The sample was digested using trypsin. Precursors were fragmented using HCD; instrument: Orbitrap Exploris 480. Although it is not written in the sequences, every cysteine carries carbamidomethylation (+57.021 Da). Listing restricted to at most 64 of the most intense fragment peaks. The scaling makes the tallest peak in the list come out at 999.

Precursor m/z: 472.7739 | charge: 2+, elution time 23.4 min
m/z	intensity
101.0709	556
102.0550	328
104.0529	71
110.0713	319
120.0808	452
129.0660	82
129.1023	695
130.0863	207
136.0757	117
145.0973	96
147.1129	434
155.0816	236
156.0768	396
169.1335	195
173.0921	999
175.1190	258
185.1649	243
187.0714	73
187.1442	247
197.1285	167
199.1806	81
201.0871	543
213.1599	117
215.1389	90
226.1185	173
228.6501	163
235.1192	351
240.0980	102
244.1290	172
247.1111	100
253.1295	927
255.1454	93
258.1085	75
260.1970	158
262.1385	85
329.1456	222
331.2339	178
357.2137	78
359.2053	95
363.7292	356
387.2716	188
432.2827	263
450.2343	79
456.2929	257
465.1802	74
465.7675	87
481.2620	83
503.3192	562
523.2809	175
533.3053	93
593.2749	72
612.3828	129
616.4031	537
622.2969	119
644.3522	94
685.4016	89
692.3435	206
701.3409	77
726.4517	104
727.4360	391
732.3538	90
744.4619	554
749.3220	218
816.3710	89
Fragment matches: y1 = 147.1129, y2 = 260.1970, y3 = 331.2339, y4 = 432.2827, y5 = 503.3192, y6 = 616.4031, y7 = 744.4619, b2 = 201.0871, b3 = 329.1456, y1-H2O = 129.1023, y1-NH3 = 130.0863, y7-H2O = 726.4517, y7-NH3 = 727.4360, y7-H2O++ = 363.7292, a2 = 173.0921, ATA-H2O internal = 226.1185, ATA internal = 244.1290, LATA internal = 357.2137, imm. Q = 101.0709, imm. E = 102.0550
Best candidate: AEQLATALK
P(correct): 99%
Modifications: none
Monoisotopic mass: 943.5338 Da
Precursor error: -0.6 ppm
Bonds covered: 7 of 8
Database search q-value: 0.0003
Order not shown by the fragments: A1-E2